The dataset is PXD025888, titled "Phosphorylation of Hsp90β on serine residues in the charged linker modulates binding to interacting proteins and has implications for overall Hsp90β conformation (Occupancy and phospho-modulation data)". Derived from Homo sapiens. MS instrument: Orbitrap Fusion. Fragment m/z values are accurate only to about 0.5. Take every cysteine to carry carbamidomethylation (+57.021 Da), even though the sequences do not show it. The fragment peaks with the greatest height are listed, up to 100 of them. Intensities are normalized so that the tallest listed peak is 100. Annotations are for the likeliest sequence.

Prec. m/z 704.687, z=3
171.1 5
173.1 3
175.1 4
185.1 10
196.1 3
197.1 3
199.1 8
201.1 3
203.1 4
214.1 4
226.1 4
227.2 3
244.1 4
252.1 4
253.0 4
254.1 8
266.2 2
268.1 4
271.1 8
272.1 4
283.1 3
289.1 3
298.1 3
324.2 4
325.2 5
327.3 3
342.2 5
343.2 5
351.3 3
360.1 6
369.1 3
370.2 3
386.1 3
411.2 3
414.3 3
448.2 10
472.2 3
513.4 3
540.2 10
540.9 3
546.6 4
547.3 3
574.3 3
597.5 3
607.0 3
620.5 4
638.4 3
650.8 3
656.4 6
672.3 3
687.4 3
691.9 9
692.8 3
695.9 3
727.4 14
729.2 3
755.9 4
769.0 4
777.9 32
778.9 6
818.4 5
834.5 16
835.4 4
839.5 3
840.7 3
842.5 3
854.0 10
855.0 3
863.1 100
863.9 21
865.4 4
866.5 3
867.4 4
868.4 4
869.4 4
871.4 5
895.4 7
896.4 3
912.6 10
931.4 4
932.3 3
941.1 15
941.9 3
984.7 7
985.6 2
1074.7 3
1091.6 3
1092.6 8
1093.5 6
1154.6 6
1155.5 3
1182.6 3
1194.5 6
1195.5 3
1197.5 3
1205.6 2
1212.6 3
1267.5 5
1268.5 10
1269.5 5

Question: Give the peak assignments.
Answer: [(185.1, "y1 +R[Label:13C(6)15N(4)]"), (351.3, "y2 +R[Label:13C(6)15N(4)]"), (638.4, "y5 +TGE"), (895.4, "y7 +QE"), (448.2, "y7²⁺"), (1212.6, "y10 +TTD"), (691.9, "y12²⁺ +AV"), (727.4, "y13²⁺ +A"), (777.9, "y14²⁺ +T"), (834.5, "y15²⁺ +L"), (863.1, "y16²⁺ +G"), (912.6, "y17²⁺ +V"), (941.1, "y18²⁺ +G"), (289.1, "b4"), (854.0, "y16-H2O²⁺"), (271.1, "b4-H2O"), (540.2, "b7-H2O"), (896.4, "y7 iso1")]

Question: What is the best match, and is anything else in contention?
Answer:
1) GSSGVGLTAAVTTDQETGER[Label:13C(6)15N(4)]R[Label:13C(6)15N(4)] (confidence 99%)

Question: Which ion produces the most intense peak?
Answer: It is y16²⁺ at m/z 863.1: the last 16 residues (GLTAAVTTDQETGERR), charge 2+.

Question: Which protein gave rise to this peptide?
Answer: DNA replication licensing factor MCM3 (MCM3, P25205), residues 372 to 392.

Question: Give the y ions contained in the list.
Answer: y1, y2, y5, y7, y10, y12, y13, y14, y15, y16, y17 and y18.